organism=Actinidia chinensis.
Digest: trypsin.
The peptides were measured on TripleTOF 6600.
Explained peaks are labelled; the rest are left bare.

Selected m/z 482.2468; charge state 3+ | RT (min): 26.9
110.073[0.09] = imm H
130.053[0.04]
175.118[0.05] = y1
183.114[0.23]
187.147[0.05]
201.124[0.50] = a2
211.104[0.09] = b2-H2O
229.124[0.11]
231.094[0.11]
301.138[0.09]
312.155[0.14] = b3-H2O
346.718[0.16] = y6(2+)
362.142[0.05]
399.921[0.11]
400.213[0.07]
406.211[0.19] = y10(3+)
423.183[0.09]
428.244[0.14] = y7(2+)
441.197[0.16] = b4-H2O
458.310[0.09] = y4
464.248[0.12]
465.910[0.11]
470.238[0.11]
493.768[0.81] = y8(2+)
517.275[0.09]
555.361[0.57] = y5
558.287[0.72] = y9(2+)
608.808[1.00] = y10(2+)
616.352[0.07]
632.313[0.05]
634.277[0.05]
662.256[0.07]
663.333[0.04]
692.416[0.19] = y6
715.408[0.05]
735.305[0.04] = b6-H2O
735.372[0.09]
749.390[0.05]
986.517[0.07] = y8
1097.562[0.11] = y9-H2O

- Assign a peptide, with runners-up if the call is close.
  EVTEMYHPLAVR
Est. probability: 99%